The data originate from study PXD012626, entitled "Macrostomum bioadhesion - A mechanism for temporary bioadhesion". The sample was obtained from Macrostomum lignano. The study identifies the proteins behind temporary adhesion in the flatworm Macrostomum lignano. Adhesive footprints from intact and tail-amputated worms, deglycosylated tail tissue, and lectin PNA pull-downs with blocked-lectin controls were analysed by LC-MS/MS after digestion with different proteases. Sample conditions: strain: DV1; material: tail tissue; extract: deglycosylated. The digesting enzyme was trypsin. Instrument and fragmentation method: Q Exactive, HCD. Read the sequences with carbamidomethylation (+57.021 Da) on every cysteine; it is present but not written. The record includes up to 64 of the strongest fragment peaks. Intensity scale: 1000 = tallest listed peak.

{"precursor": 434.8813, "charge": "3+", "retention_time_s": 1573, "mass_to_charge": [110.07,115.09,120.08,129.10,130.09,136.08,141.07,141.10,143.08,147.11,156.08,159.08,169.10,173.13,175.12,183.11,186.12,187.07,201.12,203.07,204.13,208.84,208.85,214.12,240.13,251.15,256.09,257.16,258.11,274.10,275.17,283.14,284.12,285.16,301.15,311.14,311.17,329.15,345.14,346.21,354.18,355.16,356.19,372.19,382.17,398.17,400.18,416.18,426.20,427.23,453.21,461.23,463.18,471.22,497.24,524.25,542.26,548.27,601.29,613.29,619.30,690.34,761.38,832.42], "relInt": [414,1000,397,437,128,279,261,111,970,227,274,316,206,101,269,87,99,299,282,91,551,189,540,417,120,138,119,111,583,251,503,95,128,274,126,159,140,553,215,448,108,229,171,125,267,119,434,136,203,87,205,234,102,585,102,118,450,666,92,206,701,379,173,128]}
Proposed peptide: AAADAAAAAASDAAGK
How sure: 0.99
Matched intensity: 72%
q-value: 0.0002
Peaks accounted for:
147.11	y1
204.13	y2
275.17	y3
346.21	y4
461.23	y5
548.27	y6
619.30	y7
690.34	y8
761.38	y9
832.42	y10
143.08	b2
214.12	b3
329.15	b4
400.18	b5
471.22	b6
542.26	b7
613.29	b8
129.10	y1-18
130.09	y1-17
257.16	y3-18
601.29	y7-18
301.15	y7-18^2
372.19	y9-18^2
311.14	b4-18
382.17	b5-18
453.21	b6-18
524.25	b7-18
115.09	a2
186.12	a3
141.07	internal AS-18
159.08	internal AS
187.07	internal AD
203.07	internal SD
256.09	internal ASD-18
258.11	internal AAD
274.10	internal ASD
285.16	internal AAAA
345.14	internal AASD